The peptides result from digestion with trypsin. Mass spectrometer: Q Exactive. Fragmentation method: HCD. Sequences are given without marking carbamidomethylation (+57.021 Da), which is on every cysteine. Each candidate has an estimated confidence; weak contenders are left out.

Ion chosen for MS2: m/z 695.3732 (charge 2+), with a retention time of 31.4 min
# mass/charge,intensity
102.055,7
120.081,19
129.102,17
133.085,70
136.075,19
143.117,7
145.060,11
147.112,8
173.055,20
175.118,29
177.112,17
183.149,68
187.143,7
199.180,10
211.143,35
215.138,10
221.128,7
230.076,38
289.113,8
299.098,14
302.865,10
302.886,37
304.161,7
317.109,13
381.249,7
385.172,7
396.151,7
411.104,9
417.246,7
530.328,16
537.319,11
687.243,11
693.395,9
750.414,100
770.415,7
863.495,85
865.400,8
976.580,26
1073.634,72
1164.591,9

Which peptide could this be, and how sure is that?
DGGSPILGYIIER (99%)

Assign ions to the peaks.
ion	m/z
imm E	102.06
imm Y	136.08
a2	145.06
b2	173.06
y1	175.12
int(PI-28)	183.15
int(PI)	211.14
b3	230.08
a4	289.11
b4-18	299.10
y2	304.16
b4	317.11
int(PILG)	381.25
b5-18	396.15
y3	417.25
y4	530.33
y9^2	537.32
y5	693.40
y6	750.41
y7	863.50
y8	976.58
y9	1073.63